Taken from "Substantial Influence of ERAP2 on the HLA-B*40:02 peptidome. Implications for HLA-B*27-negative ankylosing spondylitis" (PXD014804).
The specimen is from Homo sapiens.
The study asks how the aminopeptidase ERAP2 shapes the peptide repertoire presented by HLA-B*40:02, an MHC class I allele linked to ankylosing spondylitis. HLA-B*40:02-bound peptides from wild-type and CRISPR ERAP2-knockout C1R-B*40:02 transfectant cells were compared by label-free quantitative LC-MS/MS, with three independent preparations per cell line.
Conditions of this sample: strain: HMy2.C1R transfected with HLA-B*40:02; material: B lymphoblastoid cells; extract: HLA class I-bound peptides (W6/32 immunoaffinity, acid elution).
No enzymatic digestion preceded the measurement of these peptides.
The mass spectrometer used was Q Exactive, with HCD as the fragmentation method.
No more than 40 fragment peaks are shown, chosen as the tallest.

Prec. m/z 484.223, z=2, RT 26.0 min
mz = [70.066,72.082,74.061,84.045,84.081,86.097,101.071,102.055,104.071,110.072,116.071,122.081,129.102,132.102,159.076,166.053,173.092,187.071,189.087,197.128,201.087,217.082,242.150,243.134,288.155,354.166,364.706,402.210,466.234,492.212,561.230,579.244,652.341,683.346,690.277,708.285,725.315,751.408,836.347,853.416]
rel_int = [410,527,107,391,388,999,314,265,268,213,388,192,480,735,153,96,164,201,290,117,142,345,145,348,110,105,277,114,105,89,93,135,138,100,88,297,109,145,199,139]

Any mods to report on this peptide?
Yes: oxidation on M3.

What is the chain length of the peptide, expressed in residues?
Its length is 8 residues.

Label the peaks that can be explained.
y1 +L: 132.102
b4: 492.212
b5 +S: 579.244
b6 +E: 708.285
b7 +Q: 836.347
y2-H2O: 242.150
y2-NH3: 243.134
b5-H2O: 561.230
b6-H2O: 690.277
immonium T: 74.061
immonium E-H2O: 84.045
immonium K-NH3: 84.081
immonium L/I: 86.097
immonium Q: 101.071
immonium E: 102.055

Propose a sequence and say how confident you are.
KDM(+15.99)TSEQL
ID confidence: 0.99

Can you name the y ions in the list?
y1.

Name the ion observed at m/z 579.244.
That peak, m/z 579.244, is b5: the first 5 residues (KDMTS), charge 1+.

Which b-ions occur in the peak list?
b4, b5, b6 and b7.